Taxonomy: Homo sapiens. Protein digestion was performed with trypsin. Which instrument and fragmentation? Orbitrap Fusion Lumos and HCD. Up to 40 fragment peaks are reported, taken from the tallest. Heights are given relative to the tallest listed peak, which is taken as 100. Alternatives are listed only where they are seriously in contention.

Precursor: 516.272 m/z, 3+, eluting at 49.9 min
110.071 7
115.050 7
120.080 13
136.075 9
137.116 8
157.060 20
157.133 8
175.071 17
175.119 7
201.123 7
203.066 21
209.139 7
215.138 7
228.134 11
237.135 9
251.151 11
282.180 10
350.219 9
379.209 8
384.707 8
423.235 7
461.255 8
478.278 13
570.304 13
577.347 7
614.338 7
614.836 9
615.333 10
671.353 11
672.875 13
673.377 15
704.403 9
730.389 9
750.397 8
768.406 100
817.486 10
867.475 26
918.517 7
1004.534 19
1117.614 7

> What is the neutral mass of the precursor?
Evaluating 3 × (m/z − 1.00728) gives 1545.794 Da.

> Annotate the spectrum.
175.12: y1 +R
423.24: y3 +TF
570.30: y4 +F
671.35: y5 +T
768.41: y6 +P
384.71: y6^2
867.48: y7 +V
1004.53: y8 +H
1117.61: y9 +I
672.88: y11^2 +VQ
730.39: y12^2 +D
203.07: b2 +SD
750.40: y6-H2O
614.34: y10-H2O^2
175.07: a2
209.14: internal HV-CO
228.13: internal VQ
237.14: internal HV
251.15: internal IH
350.22: internal IHV
379.21: internal QIH
478.28: internal VQIH
110.07: Imm-H
120.08: Imm-F
614.84: y10-H2O^2 iso1
615.33: y10-H2O^2 iso2
673.38: y11^2 iso1

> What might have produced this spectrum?
SDVQIHVPTFTFR
ID confidence: near certain, 99%

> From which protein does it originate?
Interferon-inducible double-stranded RNA-dependent protein kinase activator A (PRKRA, O75569), residues 57 to 69.

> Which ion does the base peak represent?
At m/z 768.406: y6, corresponding to the last 6 residues (PTFTFR), charge 1+.